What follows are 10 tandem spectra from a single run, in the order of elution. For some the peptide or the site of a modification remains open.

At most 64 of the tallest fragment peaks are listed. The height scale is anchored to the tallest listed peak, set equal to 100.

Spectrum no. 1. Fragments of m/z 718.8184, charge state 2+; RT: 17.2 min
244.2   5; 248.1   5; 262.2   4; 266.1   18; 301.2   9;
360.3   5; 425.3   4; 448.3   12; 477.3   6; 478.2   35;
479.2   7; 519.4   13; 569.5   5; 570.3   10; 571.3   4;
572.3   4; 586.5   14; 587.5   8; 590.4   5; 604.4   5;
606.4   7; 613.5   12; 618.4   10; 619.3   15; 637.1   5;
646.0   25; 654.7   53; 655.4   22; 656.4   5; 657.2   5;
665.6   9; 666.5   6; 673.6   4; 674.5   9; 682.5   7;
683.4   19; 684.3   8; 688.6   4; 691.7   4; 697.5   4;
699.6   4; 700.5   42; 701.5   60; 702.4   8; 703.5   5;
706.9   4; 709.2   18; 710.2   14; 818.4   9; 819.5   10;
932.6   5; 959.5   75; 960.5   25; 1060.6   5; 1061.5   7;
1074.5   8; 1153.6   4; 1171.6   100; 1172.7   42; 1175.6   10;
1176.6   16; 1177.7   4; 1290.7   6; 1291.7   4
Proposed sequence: AGHPDPQDIEDN[Deamidated]K
Confidence: highly likely
Precursor error: +0.5 ppm
Precursor neutral mass: 1435.622 Da
Order not shown by the fragments: P6-D8, I9-E10, N12-K13
Matched peaks: 1171.6 y10, 959.5 y8, 654.7 y11++, 1172.7 y10 M+1, 478.2 b5, 960.5 y8 M+1, 646.0 b12++ or y11-H2O++, 683.4 y12++, 266.1 b3, 619.3 y5, 586.5 y10++, 1175.6 b11, 674.5 y12-H2O++, 818.4 b8, 1074.5 y9, 479.2 b5 M+1, 244.2 y2-H2O, 248.1 b3-H2O, 1060.6 b10, 360.3 y3-NH3, 1153.6 y10-H2O, 262.2 y2

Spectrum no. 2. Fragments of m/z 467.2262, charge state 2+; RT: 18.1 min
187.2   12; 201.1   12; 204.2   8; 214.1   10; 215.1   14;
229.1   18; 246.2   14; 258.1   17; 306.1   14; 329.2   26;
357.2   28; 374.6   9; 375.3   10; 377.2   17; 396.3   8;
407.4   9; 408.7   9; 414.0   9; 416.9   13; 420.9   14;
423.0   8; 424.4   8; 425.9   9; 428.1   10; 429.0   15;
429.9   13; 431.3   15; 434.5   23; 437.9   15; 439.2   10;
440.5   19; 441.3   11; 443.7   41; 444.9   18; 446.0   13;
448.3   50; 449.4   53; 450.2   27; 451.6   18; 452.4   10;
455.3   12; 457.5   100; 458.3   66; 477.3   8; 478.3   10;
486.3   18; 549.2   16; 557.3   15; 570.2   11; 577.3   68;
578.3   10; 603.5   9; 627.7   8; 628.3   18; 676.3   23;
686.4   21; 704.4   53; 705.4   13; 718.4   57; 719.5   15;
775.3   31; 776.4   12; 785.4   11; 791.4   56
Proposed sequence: AADVEAAMR
Confidence: almost certain
Precursor error: -0.8 ppm
Precursor neutral mass: 932.438 Da
Peptide ends: one end was not made by the enzyme
Order not shown by the fragments: M8-R9
Matched peaks: 577.3 y5, 791.4 y7, 448.3 y4, 357.2 b4, 676.3 y6, 628.3 b7, 486.3 b5, 258.1 b3, 377.2 y3, 557.3 b6, 306.1 y2, 578.3 y5 M+1, 396.3 y7++

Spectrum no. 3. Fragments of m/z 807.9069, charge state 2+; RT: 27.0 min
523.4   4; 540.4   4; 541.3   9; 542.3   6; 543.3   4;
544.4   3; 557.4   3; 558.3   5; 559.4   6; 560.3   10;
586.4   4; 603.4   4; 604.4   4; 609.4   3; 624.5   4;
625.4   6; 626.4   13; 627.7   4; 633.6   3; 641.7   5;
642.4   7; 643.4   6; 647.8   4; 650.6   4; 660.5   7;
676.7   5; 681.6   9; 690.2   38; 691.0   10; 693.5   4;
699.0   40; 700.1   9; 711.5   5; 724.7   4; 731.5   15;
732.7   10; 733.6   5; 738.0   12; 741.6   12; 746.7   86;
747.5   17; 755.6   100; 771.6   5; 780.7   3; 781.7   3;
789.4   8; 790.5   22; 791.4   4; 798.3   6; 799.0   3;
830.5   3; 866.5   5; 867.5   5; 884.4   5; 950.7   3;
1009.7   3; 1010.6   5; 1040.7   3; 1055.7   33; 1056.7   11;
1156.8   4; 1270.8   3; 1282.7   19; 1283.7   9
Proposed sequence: SEQNTPQVREINIS
Confidence: almost certain
Precursor error: -1.0 ppm
Precursor neutral mass: 1613.799 Da
Peptide ends: one end was not made by the enzyme
Order not shown by the fragments: S1-Q3, P6-Q7, E10-I11, I13-S14
Matched peaks: 755.6 b13++ or y13-H2O++, 699.0 b12++, 1055.7 y9, 1282.7 b11, 731.5 y6, 1056.7 y9 M+1, 560.3 b5, 1283.7 b11 M+1, 884.4 b8, 867.5 b8-NH3, 558.3 y5-NH3, 866.5 b8-H2O, 1156.8 y10, 830.5 y7, 1040.7 b9, 1270.8 y11, 557.4 y5-H2O

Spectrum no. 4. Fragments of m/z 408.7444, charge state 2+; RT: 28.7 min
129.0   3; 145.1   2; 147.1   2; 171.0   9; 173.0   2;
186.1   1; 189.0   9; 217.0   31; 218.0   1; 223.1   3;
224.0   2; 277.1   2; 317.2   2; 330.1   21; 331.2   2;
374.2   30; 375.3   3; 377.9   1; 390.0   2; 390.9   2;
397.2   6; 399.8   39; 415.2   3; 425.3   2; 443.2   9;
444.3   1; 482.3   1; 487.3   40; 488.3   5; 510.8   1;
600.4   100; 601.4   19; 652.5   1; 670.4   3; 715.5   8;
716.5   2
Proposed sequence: TDLIGGIK
Confidence: almost certain
Precursor error: -1.2 ppm
Precursor neutral mass: 815.474 Da
Peptide ends: one end was not made by the enzyme
Order not shown by the fragments: G6-I7
Matched peaks: 600.4 y6, 487.3 y5, 399.8 parent-H2O++, 217.0 b2, 374.2 y4, 330.1 b3, 601.4 y6 M+1, 189.0 a2, 443.2 b4, 715.5 y7, 488.3 y5 M+1, 375.3 y4 M+1, 129.0 y1-H2O, 415.2 a4, 670.4 b7, 716.5 y7 M+1, 425.3 b4-H2O, 317.2 y3, 147.1 y1, 444.3 b4 M+1

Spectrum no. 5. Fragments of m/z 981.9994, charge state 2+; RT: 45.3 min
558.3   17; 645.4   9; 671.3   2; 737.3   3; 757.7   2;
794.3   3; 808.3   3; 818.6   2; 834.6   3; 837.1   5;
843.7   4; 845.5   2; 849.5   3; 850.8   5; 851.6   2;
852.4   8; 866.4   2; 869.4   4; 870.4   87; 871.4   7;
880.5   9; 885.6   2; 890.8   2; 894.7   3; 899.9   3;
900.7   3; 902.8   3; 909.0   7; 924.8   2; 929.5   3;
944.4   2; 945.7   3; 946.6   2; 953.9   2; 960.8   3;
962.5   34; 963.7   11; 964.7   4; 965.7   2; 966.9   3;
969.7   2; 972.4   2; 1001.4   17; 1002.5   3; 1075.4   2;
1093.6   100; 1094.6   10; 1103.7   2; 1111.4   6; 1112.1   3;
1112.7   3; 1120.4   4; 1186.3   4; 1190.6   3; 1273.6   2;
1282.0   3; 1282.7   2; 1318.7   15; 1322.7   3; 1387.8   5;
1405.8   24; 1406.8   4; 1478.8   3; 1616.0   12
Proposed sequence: LEELGVHAIMPGASPIGSGQ
Confidence: almost certain
Precursor error: -1.9 ppm
Precursor neutral mass: 1961.984 Da
Peptide ends: one end was not made by the enzyme
Order not shown by the fragments: L1-L4, G5-V6, H7-A8, G12-A13, P15-I16, G17-S18, G19-Q20
Matched peaks: 1093.6 b10, 870.4 y10, 962.5 b9, 1405.8 b14, 558.3 y6, 1001.4 y11, 1318.7 b13, 1616.0 b16, 963.7 b9 M+1, 1094.6 b10 M+1, 880.5 b18++, 645.4 y7, 852.4 y10-H2O, 871.4 y10 M+1, 1387.8 b14-H2O, 1406.8 b14 M+1, 1190.6 b11, 849.5 b8, 1322.7 y14, 1002.5 y11 M+1, 1478.8 y16, 944.4 b9-H2O

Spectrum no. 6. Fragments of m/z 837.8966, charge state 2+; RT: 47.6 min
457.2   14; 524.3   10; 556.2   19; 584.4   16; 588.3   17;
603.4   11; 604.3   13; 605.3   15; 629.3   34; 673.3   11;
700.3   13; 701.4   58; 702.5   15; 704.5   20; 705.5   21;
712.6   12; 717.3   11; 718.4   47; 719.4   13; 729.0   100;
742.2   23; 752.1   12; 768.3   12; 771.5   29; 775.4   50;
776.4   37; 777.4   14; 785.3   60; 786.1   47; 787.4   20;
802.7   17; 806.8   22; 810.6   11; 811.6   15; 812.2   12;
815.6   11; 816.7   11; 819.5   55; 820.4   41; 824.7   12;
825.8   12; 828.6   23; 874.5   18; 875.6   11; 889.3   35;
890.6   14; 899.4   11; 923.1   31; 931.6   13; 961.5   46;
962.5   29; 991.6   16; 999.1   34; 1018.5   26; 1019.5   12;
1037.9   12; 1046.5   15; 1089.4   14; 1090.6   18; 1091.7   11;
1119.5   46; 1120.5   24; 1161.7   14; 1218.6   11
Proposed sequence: TPEEVTEFLSE[Carbamidomethyl]HIS
Confidence: about even
Not ruled out: TPEEVTEFLSEH[Carbamidomethyl]IS, less likely
The site of the modification is ambiguous.
Precursor neutral mass: 1673.779 Da
Matched peaks (top candidate): 729.0 b12++, 1119.5 y9, 889.3 y7, 629.3 y5, 1018.5 y8, 1120.5 y9 M+1, 742.2 y6, 556.2 b5, 1046.5 b9, 457.2 b4, 1019.5 y8 M+1, 768.3 b7-H2O, 1218.6 y10

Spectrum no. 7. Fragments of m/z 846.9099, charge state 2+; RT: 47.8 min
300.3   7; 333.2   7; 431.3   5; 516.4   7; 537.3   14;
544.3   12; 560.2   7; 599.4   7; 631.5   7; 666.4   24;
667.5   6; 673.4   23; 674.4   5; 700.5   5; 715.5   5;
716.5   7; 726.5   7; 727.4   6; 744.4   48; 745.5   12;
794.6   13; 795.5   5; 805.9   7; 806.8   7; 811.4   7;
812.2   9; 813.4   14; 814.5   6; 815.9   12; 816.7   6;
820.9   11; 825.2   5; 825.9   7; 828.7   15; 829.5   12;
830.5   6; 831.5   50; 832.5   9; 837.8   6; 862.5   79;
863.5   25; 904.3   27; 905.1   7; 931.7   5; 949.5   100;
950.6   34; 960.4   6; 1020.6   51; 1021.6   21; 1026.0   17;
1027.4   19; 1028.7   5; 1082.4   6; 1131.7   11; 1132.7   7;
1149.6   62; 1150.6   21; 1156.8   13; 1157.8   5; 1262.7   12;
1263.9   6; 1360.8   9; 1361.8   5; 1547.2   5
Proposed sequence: ALDMLEASPVQ[Deamidated]GFDAK
Confidence: almost certain
Precursor error: -1.4 ppm
Precursor neutral mass: 1691.805 Da
Order not shown by the fragments: L2-D3, P9-V10, G12-F13, D14-K16
Matched peaks: 949.5 y9, 862.5 y8, 1149.6 y11, 1020.6 y10, 831.5 b8, 744.4 b7, 950.6 y9 M+1, 863.5 y8 M+1, 666.4 y6, 673.4 b6, 1021.6 y10 M+1, 1150.6 y11 M+1, 537.3 y5, 813.4 b8-H2O, 1156.8 b11, 1262.7 y12, 745.5 b7 M+1, 544.3 b5, 1131.7 y11-H2O, 1360.8 b13, 832.5 b8 M+1, 811.4 y15++, 726.5 b7-H2O, 300.3 b3, 333.2 y3, 716.5 a7, 516.4 a5, 667.5 y6 M+1, 1263.9 y12 M+1, 431.3 b4, 1361.8 b13 M+1, 674.4 b6 M+1, 931.7 y9-H2O, 1157.8 b11 M+1

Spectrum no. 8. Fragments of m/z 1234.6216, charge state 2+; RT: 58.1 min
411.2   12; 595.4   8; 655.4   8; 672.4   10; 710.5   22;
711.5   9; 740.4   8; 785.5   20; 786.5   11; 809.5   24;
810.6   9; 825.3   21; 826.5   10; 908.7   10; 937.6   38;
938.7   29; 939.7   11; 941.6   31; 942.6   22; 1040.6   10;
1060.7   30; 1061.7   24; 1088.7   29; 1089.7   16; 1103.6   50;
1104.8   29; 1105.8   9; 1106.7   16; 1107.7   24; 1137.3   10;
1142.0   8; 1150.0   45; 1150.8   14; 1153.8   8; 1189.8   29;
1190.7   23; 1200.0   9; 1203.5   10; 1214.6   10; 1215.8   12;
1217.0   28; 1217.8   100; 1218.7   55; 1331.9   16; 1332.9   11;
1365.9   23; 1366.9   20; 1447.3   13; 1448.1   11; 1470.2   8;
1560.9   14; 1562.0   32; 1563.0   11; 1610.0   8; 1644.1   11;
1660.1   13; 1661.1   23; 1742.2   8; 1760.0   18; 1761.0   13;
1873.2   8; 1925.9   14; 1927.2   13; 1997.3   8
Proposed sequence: no reliable match
Precursor neutral mass: 2467.229 Da

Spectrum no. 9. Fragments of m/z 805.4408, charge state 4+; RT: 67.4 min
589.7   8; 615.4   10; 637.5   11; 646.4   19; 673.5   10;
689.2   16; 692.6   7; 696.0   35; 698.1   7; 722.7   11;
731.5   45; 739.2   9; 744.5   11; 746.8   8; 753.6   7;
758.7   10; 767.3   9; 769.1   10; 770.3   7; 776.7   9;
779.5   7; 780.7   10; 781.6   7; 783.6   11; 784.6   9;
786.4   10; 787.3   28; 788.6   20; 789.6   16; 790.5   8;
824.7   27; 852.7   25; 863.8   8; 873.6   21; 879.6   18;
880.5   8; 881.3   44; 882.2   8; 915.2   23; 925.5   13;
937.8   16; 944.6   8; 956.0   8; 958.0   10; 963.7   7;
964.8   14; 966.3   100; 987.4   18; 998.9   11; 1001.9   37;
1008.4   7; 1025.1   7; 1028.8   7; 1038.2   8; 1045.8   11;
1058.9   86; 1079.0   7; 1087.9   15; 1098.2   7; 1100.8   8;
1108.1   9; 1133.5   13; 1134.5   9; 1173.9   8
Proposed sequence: RVPTPNVSLVDLVAELNQEVTAEEVNAALK
Confidence: highly likely
Precursor error: +4.6 ppm
Precursor neutral mass: 3217.734 Da
Peptide ends: one end was not made by the enzyme
Order not shown by the fragments: R1-L12, E15-L16, N17-E19, V25-K30
Matched peaks: 731.5 b14++, 696.0 b13++, 852.7 b16++, 915.2 y17++, 873.6 y8, 646.4 b12++, 879.6 y16++, 1087.9 b20++, 744.5 y7, 615.4 y6, 1038.2 b19++, 1173.9 b22++, 944.6 y9

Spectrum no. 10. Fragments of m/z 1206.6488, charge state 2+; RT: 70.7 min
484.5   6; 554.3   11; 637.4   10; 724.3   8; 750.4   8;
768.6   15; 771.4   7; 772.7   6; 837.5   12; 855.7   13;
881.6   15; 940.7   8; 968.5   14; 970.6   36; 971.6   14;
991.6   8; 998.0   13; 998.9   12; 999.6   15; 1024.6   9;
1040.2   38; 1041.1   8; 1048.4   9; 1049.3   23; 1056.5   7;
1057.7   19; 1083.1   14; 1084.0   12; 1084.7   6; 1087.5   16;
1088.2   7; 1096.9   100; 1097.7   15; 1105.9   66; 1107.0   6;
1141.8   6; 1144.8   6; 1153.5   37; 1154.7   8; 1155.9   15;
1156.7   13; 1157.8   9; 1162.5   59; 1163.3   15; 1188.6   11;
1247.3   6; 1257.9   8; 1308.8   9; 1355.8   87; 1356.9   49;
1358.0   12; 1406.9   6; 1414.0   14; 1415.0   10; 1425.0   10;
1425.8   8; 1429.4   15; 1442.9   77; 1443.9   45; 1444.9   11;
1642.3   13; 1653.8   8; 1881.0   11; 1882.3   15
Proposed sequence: DGISAEVVDLRTVSPLDIDTIIA
Confidence: almost certain
Precursor error: +1.5 ppm
Precursor neutral mass: 2411.283 Da
Peptide ends: one end was not made by the enzyme
Order not shown by the fragments: D1-V8, D9-L10, P15-I18, D19-T20
Matched peaks: 1096.9 b21-H2O++, 1355.8 b13, 1442.9 b14, 1105.9 b21++, 1162.5 b22++, 1356.9 b13 M+1, 1443.9 b14 M+1, 1040.2 b20-H2O++, 970.6 y9, 1049.3 b20++, 1057.7 y10, 999.6 b10, 1414.0 y13, 1156.7 y11, 1881.0 b18, 1415.0 y13 M+1, 1157.8 y11 M+1, 1257.9 y12, 771.4 b8

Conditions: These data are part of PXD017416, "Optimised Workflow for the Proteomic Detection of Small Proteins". In terms of species, the sample is from Bacillus subtilis subsp. subtilis str. 168. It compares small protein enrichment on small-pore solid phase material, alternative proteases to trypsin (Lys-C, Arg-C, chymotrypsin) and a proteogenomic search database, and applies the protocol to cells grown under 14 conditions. The sample: strain: 168 trp+; material: cells (intracellular proteins); extract: Lys-C digest; method: LTQ Orbitrap Elite, CID. Proteins were proteolysed with trypsin. For these spectra the fragmentation method was CID. Low-resolution MS/MS; allow 0.5 m/z on fragment masses.